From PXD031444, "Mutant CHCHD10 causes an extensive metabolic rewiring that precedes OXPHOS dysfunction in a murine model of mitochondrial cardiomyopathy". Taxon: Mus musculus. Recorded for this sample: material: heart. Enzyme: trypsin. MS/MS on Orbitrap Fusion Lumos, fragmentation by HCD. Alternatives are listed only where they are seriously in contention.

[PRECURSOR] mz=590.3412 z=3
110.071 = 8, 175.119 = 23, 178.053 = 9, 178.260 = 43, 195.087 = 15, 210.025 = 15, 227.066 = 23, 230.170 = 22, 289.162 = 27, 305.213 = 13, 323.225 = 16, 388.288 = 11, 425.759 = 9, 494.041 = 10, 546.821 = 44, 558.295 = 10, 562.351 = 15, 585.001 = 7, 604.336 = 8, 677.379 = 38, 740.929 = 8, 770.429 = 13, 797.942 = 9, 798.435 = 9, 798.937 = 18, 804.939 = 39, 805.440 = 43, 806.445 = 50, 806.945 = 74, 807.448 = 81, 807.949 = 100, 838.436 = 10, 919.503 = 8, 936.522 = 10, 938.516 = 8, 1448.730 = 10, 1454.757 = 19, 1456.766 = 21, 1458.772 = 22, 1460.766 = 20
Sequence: K[+304.2071]EDIEK[+304.2071]ENR (80%)
Neutral mass: 1768.002 Da
Peak labels: 175.119 y1, 289.162 y2, 425.759 y4²⁺, 546.821 y6²⁺, 604.336 y7²⁺, 562.351 b2, 677.379 b3, 919.503 b5, 740.929 b7²⁺, 805.440 internal-EK[+304.2071]EN, 305.213 whole tag